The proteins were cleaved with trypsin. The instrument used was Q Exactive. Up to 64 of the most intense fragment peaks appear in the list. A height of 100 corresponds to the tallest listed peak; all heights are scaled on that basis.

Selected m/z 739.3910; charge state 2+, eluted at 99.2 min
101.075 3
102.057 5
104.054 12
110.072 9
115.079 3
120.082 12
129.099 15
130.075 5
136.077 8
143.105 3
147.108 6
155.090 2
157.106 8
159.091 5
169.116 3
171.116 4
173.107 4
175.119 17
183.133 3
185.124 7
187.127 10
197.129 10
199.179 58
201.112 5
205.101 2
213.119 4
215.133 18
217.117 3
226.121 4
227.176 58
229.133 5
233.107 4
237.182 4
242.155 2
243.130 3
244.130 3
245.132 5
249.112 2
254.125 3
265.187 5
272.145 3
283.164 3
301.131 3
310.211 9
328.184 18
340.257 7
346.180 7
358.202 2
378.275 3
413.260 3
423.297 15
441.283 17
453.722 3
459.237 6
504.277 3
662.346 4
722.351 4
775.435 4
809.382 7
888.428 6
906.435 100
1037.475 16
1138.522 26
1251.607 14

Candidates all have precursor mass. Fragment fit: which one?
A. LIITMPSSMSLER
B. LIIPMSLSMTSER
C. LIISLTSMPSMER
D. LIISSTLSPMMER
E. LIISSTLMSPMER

A fits best. The b and y ions that match come to 11 for A, 5 for B, 5 for C, 5 for D and 5 for E.

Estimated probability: 99%
Explained peaks:
imm(M): 104.054
y1: 175.119
a2: 199.179
b2: 227.176
b3: 340.257
int(ITM): 346.180
b4-H2O: 423.297
y8^2: 453.722
y4: 504.277
y6: 722.351
y7: 809.382
y8-H2O: 888.428
y8: 906.435
y9: 1037.475
y10: 1138.522
y11: 1251.607